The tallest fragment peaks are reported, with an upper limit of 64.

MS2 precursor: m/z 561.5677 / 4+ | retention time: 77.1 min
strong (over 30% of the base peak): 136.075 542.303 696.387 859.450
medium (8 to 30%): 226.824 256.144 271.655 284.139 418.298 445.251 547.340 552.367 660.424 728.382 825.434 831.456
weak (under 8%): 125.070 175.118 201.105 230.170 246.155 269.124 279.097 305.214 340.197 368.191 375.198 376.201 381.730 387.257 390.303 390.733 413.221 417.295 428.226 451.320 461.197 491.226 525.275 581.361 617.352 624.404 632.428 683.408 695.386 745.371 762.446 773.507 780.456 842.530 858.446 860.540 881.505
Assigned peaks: {"305.214": "intact tag", "381.730": "y4-H2O^2", "390.303": "a1", "390.733": "y4^2", "418.298": "b1", "451.320": "y1", "547.340": "b2", "552.367": "y2", "632.428": "a3", "660.424": "b3", "683.408": "y3", "762.446": "y4-H2O", "773.507": "b4", "780.456": "y4", "842.530": "b5-H2O", "860.540": "b5", "881.505": "y5"}
Potential peptides:
#1 [+304.2071]-LEILSTSNAETPMTK[+304.2071] (confidence 0.99)
Elemental formula: C85[13C]14H169N19[15N]4O32S | Error: +1.8 ppm | Explained intensity: 19% | Bond coverage: 10 of 14 | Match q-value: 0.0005 | Source protein: Superoxide dismutase (B9G79_07175, A0A1Z3N7C8) | Organism: Bdellovibrio bacteriovorus | Observed mass: 2242.242 Da | Stretches of unproven order: T6-E10
Likely also present: [+304.2071]-LYDYPWPGNVR [z=3] - y1 175.118, y4 445.251, y5 542.303, b2 581.361, b3 696.387, y6 728.382, y7 825.434, b4 859.450

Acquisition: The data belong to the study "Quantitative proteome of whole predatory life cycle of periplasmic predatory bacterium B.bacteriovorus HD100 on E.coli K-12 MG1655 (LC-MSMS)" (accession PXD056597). Derived from Bdellovibrio bacteriovorus HD100. Protein cleavage by trypsin. For these measurements the instrument was Orbitrap Fusion Lumos.